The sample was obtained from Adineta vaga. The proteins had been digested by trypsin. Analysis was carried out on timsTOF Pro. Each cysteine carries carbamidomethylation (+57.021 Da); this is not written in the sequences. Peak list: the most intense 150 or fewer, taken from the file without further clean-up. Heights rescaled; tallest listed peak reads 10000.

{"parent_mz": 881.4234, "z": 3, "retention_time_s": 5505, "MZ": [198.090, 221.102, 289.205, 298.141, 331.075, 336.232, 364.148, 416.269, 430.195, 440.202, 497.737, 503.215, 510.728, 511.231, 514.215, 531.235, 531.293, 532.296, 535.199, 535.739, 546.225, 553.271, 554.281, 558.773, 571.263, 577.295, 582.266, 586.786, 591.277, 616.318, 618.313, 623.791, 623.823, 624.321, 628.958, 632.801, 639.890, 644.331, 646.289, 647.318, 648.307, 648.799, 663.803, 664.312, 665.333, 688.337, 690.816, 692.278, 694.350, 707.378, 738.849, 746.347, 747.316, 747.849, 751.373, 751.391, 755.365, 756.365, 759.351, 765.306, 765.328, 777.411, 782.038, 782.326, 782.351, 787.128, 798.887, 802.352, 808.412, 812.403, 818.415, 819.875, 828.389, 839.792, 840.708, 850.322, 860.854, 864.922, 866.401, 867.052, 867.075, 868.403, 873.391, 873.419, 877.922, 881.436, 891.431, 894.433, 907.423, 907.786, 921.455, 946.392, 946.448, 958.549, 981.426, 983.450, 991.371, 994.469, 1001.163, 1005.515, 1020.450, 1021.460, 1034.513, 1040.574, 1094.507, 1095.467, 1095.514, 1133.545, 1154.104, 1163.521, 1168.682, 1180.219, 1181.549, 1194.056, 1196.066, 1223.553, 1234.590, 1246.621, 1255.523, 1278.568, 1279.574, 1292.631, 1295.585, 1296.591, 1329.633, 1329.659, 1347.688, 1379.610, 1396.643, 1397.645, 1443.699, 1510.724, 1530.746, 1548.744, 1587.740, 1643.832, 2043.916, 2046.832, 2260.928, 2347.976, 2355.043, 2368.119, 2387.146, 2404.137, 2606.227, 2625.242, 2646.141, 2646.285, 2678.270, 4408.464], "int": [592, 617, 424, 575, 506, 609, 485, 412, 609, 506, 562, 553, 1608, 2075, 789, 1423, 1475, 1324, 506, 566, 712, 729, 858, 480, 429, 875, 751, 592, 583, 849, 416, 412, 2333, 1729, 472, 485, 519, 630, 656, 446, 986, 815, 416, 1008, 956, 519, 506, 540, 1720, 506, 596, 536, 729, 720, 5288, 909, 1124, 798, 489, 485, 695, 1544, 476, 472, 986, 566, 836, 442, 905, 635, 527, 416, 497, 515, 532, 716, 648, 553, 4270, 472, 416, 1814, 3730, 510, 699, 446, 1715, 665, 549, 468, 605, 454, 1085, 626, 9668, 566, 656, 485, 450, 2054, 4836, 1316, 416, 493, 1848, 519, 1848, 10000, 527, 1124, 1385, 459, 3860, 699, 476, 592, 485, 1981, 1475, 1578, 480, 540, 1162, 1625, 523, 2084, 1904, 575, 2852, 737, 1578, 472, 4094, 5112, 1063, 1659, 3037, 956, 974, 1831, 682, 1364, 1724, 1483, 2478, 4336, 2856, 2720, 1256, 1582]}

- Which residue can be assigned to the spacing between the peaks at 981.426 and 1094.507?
  Taking the difference yields 113.081, in agreement with leucine or isoleucine (L/I), residue mass 113.084.

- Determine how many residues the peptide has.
  Its length is 23 residues.

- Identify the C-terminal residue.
  It is arginine (R).

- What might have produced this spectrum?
  THPGFFDAFILTNSLDDGYDQLR, high

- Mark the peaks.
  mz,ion
221.102,b2-H2O
416.269,y3
430.195,int. NSLD
510.728,b9²⁺
531.293,y4
582.266,y10-H2O²⁺
591.277,y10²⁺
623.823,b11²⁺
624.321,b11²⁺+i
648.307,y11²⁺
665.333,b12-H2O²⁺
694.350,y5
746.347,y13-H2O²⁺
751.373,y6
755.365,y13²⁺
802.352,b7
866.401,y7
873.391,b8
946.448,b17²⁺
981.426,y8
1020.450,b9
1021.460,b9+i
1094.507,y9
1095.514,y9+i
1133.545,b10
1163.521,y10-H2O
1181.549,y10
1194.056,y21-NH3²⁺
1234.590,b22²⁺
1246.621,b11
1278.568,y11-NH3
1279.574,y11-NH3+i
1295.585,y11
1296.591,y11+i
1329.659,b12-H2O
1347.688,b12
1379.610,y12-NH3
1396.643,y12
1397.645,y12+i
1443.699,b13-H2O
1530.746,b14-H2O
1548.744,b14
1643.832,b15-H2O
2355.043,b21
2387.146,y21-NH3
2404.137,y21

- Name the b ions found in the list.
  b7, b8, b9, b10, b11, b12, b14, b17, b21 and b22.

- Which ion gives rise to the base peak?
  m/z 1133.545 = b10; the first 10 residues (THPGFFDAFI), charge 1+.

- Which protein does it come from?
  Guanylate kinase-like domain-containing protein (XAT740_LOCUS53613, A0A816E4H1, Adineta ricciae), residues 570 to 592; number of other genes with the same peptide: 1.